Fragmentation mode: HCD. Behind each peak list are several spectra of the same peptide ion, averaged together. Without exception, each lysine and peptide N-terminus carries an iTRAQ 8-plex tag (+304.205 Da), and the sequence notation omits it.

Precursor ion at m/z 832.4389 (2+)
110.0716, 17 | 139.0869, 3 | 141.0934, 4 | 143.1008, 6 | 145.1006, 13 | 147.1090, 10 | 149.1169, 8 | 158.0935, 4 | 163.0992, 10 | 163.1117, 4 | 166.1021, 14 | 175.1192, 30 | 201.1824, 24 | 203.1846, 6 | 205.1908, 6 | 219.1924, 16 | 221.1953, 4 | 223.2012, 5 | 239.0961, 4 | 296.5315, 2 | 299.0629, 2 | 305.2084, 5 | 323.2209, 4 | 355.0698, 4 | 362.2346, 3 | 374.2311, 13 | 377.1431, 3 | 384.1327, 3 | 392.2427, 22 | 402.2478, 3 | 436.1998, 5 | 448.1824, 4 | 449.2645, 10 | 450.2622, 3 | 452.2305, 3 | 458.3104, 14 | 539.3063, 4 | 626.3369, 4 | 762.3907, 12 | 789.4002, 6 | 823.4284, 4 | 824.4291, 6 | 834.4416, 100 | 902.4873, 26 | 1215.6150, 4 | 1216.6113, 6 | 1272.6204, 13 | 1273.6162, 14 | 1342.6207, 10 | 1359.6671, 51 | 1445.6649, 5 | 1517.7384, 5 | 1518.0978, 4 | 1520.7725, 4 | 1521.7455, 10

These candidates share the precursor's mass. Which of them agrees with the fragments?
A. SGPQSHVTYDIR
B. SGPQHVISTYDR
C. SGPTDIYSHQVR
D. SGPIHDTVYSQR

Result: C, SGPTDIYSHQVR.

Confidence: 99%
Peak identities:
mz,ion
110.0716,imm(H)
158.0935,y1-NH3
175.1192,y1
305.2084,intact tag
392.2427,b1
402.2478,y3
449.2645,b2
450.2622,b2 iso1
452.2305,SHQV internal
539.3063,y4
626.3369,y5
762.3907,b5
789.4002,y6
823.4284,precursor-H2O²⁺
902.4873,y7
1215.6150,y10
1216.6113,y10 iso1
1272.6204,y11
1273.6162,y11 iso1